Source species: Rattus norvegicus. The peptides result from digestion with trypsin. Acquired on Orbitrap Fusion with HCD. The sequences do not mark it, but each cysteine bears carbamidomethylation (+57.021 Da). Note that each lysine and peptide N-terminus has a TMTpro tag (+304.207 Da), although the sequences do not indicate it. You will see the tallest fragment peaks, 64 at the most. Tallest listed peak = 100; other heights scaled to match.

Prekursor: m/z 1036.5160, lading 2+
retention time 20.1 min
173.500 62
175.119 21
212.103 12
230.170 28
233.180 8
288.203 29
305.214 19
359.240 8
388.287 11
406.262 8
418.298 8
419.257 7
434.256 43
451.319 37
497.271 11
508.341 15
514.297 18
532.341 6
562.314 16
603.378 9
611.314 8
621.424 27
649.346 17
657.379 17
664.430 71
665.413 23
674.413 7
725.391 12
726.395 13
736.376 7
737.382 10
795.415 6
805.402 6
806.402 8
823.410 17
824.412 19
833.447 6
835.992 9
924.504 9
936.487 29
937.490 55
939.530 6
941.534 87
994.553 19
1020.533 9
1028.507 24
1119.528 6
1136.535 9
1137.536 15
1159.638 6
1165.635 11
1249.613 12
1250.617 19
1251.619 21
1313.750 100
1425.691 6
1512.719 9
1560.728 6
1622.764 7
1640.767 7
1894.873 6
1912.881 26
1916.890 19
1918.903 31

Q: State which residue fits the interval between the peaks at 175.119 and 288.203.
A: A residue mass of 113.084, that of leucine or isoleucine (L/I), matches the observed gap of 113.084.

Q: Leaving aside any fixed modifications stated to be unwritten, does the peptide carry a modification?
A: No.

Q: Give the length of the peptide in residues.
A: Length: 16 residues.

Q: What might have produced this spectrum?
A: EQSSSPSEPNPNPELR, firm, 99%

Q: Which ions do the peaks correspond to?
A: y1 175.119, y2 288.203, cleaved tag 305.214, a1 406.262, b1 434.256, y4-NH3 497.271, y4 514.297, b2 562.314, y5-NH3 611.314, b3 649.346, y6 725.391, b4 736.376, a5 795.415, b5-H2O 805.402, b5 823.410, y8 936.487, b8 1136.535, y11 1249.613

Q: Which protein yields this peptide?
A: Cdc42 effector protein 1 (Cdc42ep1, A1A5P0), residues 190 to 205.

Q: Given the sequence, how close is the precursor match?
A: Computed m/z 1036.5144, giving +1.5 ppm error.

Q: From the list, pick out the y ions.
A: y1, y2, y4, y6, y8 and y11.

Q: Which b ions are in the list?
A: b1, b2, b3, b4, b5 and b8.